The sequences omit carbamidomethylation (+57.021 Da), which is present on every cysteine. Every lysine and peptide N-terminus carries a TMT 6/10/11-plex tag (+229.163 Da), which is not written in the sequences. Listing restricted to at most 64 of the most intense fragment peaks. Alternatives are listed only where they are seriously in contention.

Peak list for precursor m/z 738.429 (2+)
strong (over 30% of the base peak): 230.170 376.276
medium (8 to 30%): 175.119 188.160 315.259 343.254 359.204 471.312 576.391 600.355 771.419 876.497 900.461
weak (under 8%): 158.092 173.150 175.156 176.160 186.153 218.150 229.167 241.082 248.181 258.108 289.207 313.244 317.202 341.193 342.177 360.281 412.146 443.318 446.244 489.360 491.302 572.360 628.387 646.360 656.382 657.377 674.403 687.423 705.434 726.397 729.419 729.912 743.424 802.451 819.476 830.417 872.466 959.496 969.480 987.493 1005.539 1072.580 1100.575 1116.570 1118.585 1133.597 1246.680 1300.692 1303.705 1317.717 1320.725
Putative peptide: LQEGNESLK, probability 99%
Molecular formula: C58[13C]8H112N14[15N]2O21 | Theoretical neutral mass: 1474.8397 Da | Explained intensity: 70% | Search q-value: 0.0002 | Measured neutral mass: 1474.843 Da
What each peak is: 230.170 -> whole tag, 258.108 -> internal QE, 315.259 -> a1+, 343.254 -> b1+, 376.276 -> y1+, 443.318 -> a2+, 471.312 -> b2+, 489.360 -> y2+, 572.360 -> a3+, 576.391 -> y3+, 600.355 -> b3+, 657.377 -> b4+, 687.423 -> y4-H2O+, 705.434 -> y4+, 729.419 -> prec-H2O++, 729.912 -> prec-NH3++, 743.424 -> a5+, 771.419 -> b5+, 802.451 -> y5-NH3+, 819.476 -> y5+, 872.466 -> a6+, 876.497 -> y6+, 900.461 -> b6+, 959.496 -> a7+, 969.480 -> b7-H2O+, 987.493 -> b7+, 1005.539 -> y7+, 1072.580 -> a8+, 1100.575 -> b8+, 1116.570 -> y8-NH3+, 1133.597 -> y8+

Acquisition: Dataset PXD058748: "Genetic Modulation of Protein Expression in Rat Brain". Source species: Rattus norvegicus. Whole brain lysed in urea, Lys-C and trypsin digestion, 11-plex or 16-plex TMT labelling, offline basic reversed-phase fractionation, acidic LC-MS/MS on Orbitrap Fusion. Cleavage enzyme: trypsin. The mass spectrometer used was Orbitrap Fusion, with HCD as the fragmentation method.